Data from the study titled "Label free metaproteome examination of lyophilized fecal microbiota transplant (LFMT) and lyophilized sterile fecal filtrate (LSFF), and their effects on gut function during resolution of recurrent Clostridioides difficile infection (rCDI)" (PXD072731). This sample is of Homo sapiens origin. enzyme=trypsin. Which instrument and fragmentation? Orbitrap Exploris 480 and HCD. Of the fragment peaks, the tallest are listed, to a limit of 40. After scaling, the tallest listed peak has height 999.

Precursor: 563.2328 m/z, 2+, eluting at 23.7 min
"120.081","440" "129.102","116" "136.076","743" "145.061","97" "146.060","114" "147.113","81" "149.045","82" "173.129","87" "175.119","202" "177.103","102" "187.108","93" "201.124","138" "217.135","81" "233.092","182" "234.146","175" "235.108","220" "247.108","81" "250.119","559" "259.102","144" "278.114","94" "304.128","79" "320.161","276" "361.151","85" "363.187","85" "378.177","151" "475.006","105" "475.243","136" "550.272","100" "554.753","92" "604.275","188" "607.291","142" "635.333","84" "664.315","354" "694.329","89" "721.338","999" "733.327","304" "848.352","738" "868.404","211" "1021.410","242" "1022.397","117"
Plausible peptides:
#1 NYDEENWR - very high, 99%
Modifications: none; Calculated mass: 1124.4523 Da; Precursor mass error: -1.1 ppm; Explained intensity: 33%; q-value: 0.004; From protein: Aminopeptidase N (ANPEP, P15144); Observed mass: 1124.451 Da; Cleavage: one end was not made by the enzyme
Ions assigned:
175.119 y1
475.243 y3
733.327 y5
848.352 y6
278.114 b2
250.119 a2
136.076 immonium Y